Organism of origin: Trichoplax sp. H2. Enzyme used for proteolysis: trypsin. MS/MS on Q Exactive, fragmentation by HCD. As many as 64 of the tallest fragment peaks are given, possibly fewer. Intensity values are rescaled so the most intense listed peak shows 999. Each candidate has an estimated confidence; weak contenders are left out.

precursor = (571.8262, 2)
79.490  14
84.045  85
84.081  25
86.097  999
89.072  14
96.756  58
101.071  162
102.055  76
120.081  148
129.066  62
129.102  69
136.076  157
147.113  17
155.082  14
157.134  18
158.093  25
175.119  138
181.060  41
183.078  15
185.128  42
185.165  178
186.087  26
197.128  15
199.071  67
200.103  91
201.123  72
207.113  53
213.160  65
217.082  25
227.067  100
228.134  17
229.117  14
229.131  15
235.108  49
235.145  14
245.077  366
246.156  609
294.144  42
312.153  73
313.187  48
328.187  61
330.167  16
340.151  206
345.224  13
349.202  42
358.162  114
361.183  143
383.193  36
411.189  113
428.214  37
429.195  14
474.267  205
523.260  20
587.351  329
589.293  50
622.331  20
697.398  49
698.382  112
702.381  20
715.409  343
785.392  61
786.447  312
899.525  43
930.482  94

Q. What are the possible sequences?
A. LVDLLDEGIR
Certainty: 0.99

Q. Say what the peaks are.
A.
imm E-H2O: 84.045
imm L/I: 86.097
imm E: 102.055
y1-NH3: 158.093
y1: 175.119
a2: 185.165
b2: 213.160
b3: 328.187
y3: 345.224
y4: 474.267
y5: 589.293
y6: 702.381
y8: 930.482
Probable co-eluting peptide: EDLAQLLDAR (2+), giving b2 245.077, y2 246.156, b3 358.162, y3 361.183, b4 429.195, y5 587.351, y6 715.409, y7 786.447, y8 899.525